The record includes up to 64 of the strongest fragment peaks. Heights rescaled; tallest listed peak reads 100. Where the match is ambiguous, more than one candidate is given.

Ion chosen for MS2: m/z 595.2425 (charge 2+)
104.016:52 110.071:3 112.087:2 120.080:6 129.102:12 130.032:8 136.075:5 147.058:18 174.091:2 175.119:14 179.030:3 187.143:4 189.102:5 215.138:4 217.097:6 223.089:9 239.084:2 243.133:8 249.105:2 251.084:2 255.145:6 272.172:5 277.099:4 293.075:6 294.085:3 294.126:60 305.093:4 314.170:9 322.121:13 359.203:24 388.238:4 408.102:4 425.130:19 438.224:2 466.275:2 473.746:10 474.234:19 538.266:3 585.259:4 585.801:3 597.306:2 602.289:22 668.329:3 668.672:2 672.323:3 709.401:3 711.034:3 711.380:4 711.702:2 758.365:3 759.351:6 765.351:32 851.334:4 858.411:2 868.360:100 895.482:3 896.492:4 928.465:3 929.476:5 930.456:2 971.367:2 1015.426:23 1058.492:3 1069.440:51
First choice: C[Propionamide]FCYQDSPR (confidence 90%)
Calculated monoisotopic mass: 1188.4692 Da
Explained intensity: 59%
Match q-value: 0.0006
Organism: Akkermansia muciniphila
Precursor neutral mass: 1188.470 Da
Order not shown by the fragments: none
Identified fragments: R-NH3 immonium 112.087, F immonium 120.080, Y immonium 136.075, a1 147.058, y1 175.119, internal FC-CO 223.089, internal FC 251.084, y2-NH3 255.145, y2 272.172, a2 294.126, b2 322.121, y3 359.203, b3 425.130, y4 474.234, y5-NH3 585.259, y5 602.289, y6 765.351, y7-NH3 851.334, y7 868.360, y8 1015.426

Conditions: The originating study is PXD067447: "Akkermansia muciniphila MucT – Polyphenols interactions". Source organism: Akkermansia muciniphila ATCC BAA-835. Proteins were subjected to digestion with trypsin. Instrument and fragmentation method: Orbitrap Exploris 480, HCD.